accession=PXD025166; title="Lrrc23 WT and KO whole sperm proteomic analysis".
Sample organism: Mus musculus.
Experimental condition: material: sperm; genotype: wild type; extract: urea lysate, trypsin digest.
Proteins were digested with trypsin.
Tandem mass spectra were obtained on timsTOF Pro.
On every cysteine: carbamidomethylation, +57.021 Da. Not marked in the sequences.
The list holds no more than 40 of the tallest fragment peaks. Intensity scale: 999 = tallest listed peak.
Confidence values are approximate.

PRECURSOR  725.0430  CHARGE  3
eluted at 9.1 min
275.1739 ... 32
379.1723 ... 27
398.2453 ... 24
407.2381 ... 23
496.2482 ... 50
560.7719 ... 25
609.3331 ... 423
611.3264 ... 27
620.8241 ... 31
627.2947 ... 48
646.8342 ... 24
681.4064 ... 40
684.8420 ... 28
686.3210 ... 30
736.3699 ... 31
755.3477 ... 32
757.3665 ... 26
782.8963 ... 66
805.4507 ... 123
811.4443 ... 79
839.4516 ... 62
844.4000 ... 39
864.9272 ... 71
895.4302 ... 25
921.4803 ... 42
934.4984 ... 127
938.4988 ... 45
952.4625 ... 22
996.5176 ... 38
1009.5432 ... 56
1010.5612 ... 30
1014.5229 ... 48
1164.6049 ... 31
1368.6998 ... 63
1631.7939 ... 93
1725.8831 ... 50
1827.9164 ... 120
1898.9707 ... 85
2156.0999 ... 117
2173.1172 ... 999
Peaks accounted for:
  275.1739 y2
  379.1723 b5-H2O
  407.2381 int. HVVA
  496.2482 b6
  609.3331 b7
  611.3264 y11-H2O++
  627.2947 int. PVETEA
  681.4064 y6
  684.8420 y12++
  782.8963 y14++
  805.4507 b9
  839.4516 y15++
  864.9272 b17++
  921.4803 y8-NH3
  934.4984 b10
  938.4988 y8
  1009.5432 y9
  1014.5229 y20-NH3++
  1164.6049 b12
  1368.6998 y12
  1827.9164 b18
  1898.9707 b19
  2173.1172 precursor
Putative peptide: QAGAS[Dehydrated]VLPVETEAQEHVVAQK, moderate, 70%